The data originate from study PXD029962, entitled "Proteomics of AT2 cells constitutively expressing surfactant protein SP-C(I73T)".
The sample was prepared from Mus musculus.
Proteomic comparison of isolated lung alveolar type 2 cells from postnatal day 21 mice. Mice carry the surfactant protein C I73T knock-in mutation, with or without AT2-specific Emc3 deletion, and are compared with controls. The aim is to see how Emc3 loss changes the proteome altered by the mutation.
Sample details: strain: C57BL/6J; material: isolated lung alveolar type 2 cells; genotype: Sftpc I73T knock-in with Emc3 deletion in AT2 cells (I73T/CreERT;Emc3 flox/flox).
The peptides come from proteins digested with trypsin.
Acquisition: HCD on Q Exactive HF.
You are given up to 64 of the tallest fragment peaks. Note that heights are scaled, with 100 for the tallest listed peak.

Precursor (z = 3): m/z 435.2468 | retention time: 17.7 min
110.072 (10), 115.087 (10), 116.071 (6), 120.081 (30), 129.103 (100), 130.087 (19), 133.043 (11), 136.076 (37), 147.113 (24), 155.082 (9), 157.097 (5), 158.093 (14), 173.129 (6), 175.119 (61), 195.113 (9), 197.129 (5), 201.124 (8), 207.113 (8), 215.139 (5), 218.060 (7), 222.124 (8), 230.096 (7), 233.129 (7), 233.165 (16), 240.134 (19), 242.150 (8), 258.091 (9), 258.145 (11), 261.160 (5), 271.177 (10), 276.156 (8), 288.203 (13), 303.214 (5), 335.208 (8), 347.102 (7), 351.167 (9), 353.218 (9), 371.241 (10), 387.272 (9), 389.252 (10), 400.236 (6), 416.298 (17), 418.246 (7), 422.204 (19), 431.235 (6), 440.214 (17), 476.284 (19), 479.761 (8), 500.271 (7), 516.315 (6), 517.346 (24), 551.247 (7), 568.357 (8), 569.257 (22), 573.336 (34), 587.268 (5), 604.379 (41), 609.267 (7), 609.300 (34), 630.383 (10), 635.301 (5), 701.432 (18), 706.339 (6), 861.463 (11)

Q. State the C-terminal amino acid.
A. That is lysine (K).

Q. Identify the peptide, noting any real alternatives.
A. EAKEELSTLRK
Assignment confidence: high

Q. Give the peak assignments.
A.
147.113 y1
303.214 y2
416.298 y3
517.346 y4
604.379 y5
587.268 b5
129.103 y1-H2O
130.087 y1-NH3
479.761 y8-NH3(2+)
440.214 b4-H2O
569.257 b5-H2O
371.241 internal TLR
500.271 internal KEEL

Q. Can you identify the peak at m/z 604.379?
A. m/z: 604.379 | Ion: y5 | Description: the last 5 residues (STLRK), charge 1+

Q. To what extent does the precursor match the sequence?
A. With a calculated m/z of 435.2454, the error comes to +3.2 ppm.

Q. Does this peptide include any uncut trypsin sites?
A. 2 skipped, after K3 and R10.